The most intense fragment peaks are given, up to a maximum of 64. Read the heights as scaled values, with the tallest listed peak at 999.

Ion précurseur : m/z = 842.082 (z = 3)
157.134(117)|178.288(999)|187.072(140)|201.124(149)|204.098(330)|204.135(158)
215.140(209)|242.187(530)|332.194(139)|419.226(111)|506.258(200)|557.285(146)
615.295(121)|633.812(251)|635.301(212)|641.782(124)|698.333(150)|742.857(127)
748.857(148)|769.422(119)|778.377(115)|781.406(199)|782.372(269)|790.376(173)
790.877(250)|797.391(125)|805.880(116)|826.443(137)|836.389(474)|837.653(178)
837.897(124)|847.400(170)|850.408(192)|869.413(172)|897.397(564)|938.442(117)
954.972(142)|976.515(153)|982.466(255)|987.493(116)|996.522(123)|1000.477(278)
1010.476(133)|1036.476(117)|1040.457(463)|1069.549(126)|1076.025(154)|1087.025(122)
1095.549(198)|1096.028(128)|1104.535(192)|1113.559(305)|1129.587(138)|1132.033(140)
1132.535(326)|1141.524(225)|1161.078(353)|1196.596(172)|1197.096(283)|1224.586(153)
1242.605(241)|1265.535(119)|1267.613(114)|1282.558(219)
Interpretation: TPGHPEVGYTAGVETTTGPLGQGIAN
Confidence: 0.90
Elemental formula: C109H170N30O39
Calculated mass: 2523.2241 Da
Protein match: Transketolase 1 (tktA, P27302)
Species: Escherichia coli
Neutral mass: 2523.224 Da
Residues whose order the peaks leave open: T1-Y9, T10-V13, P19-Q22
Ion assignments: y2-NH3 = 187.072, y2 = 204.098, b13²⁺ = 633.812, b14²⁺ = 698.333, b15²⁺ = 748.857, y8 = 769.422, b16-H2O²⁺ = 790.376, b16-H2O²⁺+i = 790.877, y9 = 826.443, b18-H2O²⁺ = 869.413, b9 = 938.442, b22²⁺ = 1076.025, b23-NH3²⁺ = 1096.028, b23²⁺ = 1104.535, y12 = 1129.587, b24²⁺ = 1161.078, b25²⁺ = 1196.596, b25²⁺+i = 1197.096

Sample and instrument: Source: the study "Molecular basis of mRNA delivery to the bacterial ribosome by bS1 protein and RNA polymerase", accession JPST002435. Biological source: Escherichia coli. The sample: fraction: peptide SEC fraction 8. Proteolysis was carried out with trypsin. MS/MS on Orbitrap Fusion Lumos, fragmentation by HCD.